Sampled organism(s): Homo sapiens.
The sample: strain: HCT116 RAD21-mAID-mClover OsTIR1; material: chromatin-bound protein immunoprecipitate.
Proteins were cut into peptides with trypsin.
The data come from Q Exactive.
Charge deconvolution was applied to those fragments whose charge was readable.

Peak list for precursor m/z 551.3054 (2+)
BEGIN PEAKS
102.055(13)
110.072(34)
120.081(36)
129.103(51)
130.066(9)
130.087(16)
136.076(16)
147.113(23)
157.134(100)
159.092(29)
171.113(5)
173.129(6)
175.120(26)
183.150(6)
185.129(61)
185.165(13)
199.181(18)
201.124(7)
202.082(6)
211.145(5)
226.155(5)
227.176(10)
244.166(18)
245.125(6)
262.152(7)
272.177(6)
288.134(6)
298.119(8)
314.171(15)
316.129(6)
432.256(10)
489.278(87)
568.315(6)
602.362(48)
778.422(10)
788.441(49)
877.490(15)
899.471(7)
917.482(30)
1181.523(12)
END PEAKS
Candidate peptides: {"ELAWEGLKR": 0.90}
PTMs: none
Molecular formula: C50H80N14O14
Mass error: -1.4 ppm
Intensity explained: 21%
From protein: WD repeat-containing protein 87 (WDR87, Q6ZQQ6)
Location: 939-947
Protein's organism: Homo sapiens
Neutral mass: 1100.596 Da
Residues the ladder does not order: E1-A3, E5-K8
Peak assignments:
788.441,y6
602.362,y5
159.092,immonium W
175.120,y1
314.171,b3
102.055,a1